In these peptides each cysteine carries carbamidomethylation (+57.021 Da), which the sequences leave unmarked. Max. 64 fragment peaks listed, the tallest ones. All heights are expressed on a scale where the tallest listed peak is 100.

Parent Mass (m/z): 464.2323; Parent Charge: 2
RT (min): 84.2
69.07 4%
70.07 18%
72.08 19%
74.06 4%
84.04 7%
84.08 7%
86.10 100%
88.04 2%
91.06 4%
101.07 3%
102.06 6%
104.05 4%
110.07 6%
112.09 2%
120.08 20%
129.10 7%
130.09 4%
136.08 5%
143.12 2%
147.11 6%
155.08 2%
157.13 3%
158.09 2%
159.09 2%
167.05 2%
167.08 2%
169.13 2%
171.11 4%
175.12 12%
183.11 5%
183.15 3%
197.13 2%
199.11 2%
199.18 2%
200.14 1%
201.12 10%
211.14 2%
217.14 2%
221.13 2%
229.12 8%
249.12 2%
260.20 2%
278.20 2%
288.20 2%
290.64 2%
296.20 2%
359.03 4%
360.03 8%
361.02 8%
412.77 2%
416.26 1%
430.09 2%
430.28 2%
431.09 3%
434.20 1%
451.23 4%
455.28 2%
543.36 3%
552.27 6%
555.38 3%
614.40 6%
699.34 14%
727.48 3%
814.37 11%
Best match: IDFTFER
Chance of being right: 0.99
Modified residues: none | Elemental formula: C43H62N10O13 | Calculated mass: 926.4498 Da | Precursor mass error: +0.3 ppm | Explained intensity: 54% | Bond coverage: 5 of 6 | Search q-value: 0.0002 | From protein: AP-1 complex subunit gamma (AP1G1, A0A671XXD9) | Position in protein: 717-723 | Organism: Sparus aurata | Order not shown by the fragments: F5-E6
Assigned peaks: 74.06 Imm-T | 84.04 Imm-E-H2O | 86.10 Imm-L/I | 88.04 Imm-D | 102.06 Imm-E | 112.09 Imm-R-NH3 | 120.08 Imm-F | 158.09 y1-NH3+ | 175.12 y1+ | 201.12 a2+ | 221.13 int(FT-CO) | 229.12 b2+ | 249.12 int(FT) | 434.20 y3-NH3+ | 451.23 y3+ | 552.27 y4+ | 699.34 y5+ | 814.37 y6+

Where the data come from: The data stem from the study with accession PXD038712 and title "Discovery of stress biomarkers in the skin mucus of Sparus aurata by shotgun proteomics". The sample under study is from Sparus aurata. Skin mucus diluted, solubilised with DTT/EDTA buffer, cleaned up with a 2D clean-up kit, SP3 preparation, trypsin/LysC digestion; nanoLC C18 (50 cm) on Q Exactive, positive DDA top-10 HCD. Recorded for this sample: material: skin mucus; treatment: hypoxia. The proteins were cleaved with trypsin. Instrument = Q Exactive.